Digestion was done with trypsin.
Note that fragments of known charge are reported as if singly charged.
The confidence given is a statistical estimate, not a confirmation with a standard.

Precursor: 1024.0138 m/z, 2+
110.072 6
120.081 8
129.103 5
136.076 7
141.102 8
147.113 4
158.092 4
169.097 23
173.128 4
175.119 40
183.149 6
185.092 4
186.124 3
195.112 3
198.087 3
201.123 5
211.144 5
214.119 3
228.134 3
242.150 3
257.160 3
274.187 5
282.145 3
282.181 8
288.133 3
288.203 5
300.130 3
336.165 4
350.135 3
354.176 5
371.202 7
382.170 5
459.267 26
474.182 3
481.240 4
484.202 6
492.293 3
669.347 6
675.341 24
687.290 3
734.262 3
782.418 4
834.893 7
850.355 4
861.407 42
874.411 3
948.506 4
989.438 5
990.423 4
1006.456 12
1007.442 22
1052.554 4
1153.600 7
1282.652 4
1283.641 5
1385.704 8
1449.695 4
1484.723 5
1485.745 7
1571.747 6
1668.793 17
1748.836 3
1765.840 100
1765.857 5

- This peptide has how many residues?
  Its length is 19 residues.

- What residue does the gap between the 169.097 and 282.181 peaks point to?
  Here the gap is 113.084, a match for leucine or isoleucine (L/I) with its residue mass of 113.084.

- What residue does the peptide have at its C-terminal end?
  R, that is, arginine.

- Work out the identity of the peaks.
  175.119 y1 +R, 669.347 y5, 782.418 y6 +L, 1052.554 y9 +GNV, 1153.600 y10 +T, 1282.652 y11 +E, 1484.723 y13 +SD, 1571.747 y14 +S, 1668.793 y15 +P, 834.893 y15++, 1765.840 y16 +P, 169.097 b2 +PA, 282.181 b3 +L, 158.092 y1-NH3, 1748.836 y16-NH3, 874.411 y16-H2O++, 141.102 a2, 173.128 internal LS-CO, 183.149 internal LP-CO, 185.092 internal PS, 186.124 internal NV-CO, 195.112 internal PP, 201.123 internal LS, 211.144 internal LP, 214.119 internal NV, 282.145 internal PPS, 484.202 internal PPSSD, 136.076 Imm-Y

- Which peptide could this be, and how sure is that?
    PALPPSSDETGNVLSMIYR - confident

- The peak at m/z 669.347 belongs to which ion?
  The peak at m/z 669.347 is the ion y5, which here means the last 5 residues (SMIYR), charge 1+.